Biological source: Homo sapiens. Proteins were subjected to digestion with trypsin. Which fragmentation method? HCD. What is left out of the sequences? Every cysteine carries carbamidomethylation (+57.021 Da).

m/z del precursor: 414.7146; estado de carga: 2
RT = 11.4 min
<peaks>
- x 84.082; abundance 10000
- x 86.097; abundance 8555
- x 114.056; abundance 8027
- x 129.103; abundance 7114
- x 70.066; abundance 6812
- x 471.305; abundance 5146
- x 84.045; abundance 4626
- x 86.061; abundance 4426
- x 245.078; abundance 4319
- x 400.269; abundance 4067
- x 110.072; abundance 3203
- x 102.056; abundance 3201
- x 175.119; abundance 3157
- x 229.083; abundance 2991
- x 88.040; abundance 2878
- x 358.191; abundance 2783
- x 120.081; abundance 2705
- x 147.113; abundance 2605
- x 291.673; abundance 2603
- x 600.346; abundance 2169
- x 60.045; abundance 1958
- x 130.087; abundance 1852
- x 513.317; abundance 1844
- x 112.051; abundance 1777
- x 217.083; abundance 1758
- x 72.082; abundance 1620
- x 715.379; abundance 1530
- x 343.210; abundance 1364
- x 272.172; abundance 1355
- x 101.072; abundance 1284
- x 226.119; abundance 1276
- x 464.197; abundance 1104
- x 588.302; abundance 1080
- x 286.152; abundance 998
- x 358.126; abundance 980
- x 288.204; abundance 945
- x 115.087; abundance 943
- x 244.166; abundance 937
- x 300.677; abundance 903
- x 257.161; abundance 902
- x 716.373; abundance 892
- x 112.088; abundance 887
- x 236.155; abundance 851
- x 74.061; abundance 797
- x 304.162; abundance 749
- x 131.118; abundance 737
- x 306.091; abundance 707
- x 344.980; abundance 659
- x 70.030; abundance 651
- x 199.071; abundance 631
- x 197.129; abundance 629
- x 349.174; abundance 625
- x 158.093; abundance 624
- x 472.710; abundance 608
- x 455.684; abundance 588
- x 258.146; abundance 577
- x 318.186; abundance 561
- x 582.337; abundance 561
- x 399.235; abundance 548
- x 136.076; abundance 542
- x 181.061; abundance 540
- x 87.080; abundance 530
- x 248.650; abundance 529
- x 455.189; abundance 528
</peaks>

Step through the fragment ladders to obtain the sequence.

The uncharged mass of the precursor at m/z 414.7146 (2+) is 827.415 Da.

From a start of water plus a proton (19.018), the y ions read from the C-terminal end:
y1 147.113: +128.095 = K
y3 400.269: +253.156 = a gap consistent with P + R
y4 471.305: +71.036 = A
y5 600.346: +129.041 = E
y6 715.379: +115.033 = D
From the final y ion to the full peptide (MH+): 113.04 = A with the terminal +42.01

We read the b series from the N-terminus, starting from a proton (1.007):
b1 114.056: +113.049 = A with the terminal +42.01
b2 229.083: +115.027 = D
b3 358.126: +129.043 = E

So far the sequence reads [Acetyl]-ADEA[gap 253.156]K, with masses in place of the unread parts.

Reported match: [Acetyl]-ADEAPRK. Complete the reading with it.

253.156 = PR (calculated 253.154)
Its calculated mass is 827.414 Da, and the precursor gives 827.415.

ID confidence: very strong
Ions assigned: 70.07: immonium P | 84.05: immonium E-H2O | 84.08: immonium K-NH3 | 86.06: a1 | 88.04: immonium D | 102.06: immonium E | 112.09: immonium R-NH3 | 114.06: b1 | 129.10: y1-H2O | 130.09: y1-NH3 | 147.11: y1 | 229.08: b2 | 236.16: y4^2+ | 291.67: y5-H2O^2+ | 300.68: y5^2+ | 358.13: b3 | 358.19: y6^2+ | 400.27: y3 | 471.31: y4 | 582.34: y5-H2O | 600.35: y5 | 715.38: y6